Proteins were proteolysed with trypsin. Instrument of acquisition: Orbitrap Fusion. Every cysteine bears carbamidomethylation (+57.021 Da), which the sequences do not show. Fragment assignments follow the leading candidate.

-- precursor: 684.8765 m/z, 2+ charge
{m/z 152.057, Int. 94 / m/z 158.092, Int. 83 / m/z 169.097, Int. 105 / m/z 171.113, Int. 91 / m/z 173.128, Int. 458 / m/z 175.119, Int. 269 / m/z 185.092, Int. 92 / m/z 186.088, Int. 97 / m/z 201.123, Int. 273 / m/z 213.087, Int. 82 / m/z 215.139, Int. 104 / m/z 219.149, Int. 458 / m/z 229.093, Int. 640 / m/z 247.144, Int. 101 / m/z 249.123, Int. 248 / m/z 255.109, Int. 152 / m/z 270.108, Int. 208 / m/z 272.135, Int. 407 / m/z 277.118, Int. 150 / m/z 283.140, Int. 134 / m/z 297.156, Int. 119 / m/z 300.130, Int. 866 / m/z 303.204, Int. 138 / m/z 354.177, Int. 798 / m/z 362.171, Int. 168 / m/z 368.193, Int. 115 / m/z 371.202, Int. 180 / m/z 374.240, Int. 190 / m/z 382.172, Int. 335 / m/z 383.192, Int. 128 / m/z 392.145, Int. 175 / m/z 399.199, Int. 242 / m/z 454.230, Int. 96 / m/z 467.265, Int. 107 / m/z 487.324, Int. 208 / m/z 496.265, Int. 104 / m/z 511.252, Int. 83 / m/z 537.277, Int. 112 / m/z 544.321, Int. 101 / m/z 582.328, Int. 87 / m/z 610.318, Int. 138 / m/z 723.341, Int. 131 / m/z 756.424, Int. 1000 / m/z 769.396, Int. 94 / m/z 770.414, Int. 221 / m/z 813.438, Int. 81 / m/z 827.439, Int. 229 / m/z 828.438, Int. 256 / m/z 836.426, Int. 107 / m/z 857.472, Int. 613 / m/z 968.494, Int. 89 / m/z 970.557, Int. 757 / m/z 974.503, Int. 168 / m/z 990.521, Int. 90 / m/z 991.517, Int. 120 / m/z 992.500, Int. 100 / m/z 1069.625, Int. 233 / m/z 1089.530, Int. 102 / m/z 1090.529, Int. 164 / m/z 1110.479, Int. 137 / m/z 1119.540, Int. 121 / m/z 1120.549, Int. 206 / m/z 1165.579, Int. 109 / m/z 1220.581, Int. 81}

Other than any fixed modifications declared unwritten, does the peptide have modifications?
No.

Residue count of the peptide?
15 residues long.

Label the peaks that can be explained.
303.20 y3 +GVK, 374.24 y4 +A, 487.32 y5 +L, 756.42 y8 +PGD, 857.47 y9 +T, 970.56 y10 +I, 1069.63 y11 +V, 229.09 b3 +GGN, 300.13 b4 +A, 399.20 b5 +V, 382.17 b5-NH3, 272.14 a4, 371.20 a5, 270.11 int PGD, 383.19 int PGDL, 454.23 int PGDLA, 511.25 int PGDLAG

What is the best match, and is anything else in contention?
GGNAVITPGDLAGVK
Assignment confidence: confident, 99%